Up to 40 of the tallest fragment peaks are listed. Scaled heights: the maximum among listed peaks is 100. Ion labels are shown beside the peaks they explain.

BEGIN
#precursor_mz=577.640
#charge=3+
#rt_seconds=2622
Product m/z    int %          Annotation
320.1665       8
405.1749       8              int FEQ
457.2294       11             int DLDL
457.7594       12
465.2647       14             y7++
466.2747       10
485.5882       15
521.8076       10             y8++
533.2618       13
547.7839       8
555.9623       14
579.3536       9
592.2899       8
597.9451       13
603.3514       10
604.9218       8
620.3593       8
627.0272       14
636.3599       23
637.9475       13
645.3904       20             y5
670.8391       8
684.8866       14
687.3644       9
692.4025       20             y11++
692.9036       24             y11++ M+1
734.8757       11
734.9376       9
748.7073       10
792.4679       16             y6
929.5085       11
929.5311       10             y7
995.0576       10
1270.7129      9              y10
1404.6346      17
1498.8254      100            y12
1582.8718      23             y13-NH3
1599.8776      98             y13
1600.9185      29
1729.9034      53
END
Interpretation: MTDLDLLHFEQLKK
How sure: 0.99
Modified residues: none | Chemical formula: C78H127N19O23S | Cleavages seen: 8 of 13 | Neutral mass: 1729.898 Da | Residues the ladder does not order: D5-L6, E10-K14

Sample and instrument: Sampled organism(s): Chryseobacterium nematophagum. Sample details: material: culture supernatant (secreted proteins); genotype: wild type; time: overnight culture; extract: TCA precipitation. Digestion: trypsin. Measured on timsTOF HT.